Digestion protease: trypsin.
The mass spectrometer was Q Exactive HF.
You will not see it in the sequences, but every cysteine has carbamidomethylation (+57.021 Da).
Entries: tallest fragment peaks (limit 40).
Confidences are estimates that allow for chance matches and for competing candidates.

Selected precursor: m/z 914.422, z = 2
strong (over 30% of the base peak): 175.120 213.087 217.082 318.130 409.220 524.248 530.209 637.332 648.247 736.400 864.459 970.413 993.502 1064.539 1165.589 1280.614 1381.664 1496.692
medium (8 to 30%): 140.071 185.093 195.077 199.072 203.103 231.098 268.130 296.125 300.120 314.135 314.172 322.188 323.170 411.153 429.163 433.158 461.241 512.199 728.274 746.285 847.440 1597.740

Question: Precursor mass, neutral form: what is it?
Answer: Multiplying (m/z − 1.00728) by 2 gives a neutral mass of 1826.829 Da.

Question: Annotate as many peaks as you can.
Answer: y1 175.120, y2 322.188, y3 409.220, y4 524.248, y5 637.332, y6 736.400, y7 864.459, y8 993.502, y9 1064.539, y10 1165.589, y11 1280.614, y12 1381.664, y13 1496.692, y14 1597.740, b2 231.098, y7-NH3 847.440, b2-H2O 213.087, b3-H2O 314.135, b4-H2O 429.163, b5-H2O 530.209, b7-H2O 746.285, a2 203.103, internal TD-H2O 199.072, internal TD 217.082, internal TTD-H2O 300.120, internal TTD 318.130, internal TDTD 433.158

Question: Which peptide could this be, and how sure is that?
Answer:
#1 ETTDTDTAEQVIDSFR [99%]

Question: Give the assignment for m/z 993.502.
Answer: m/z 993.502 is assigned as y8, that is, the last 8 residues (EQVIDSFR), charge 1+.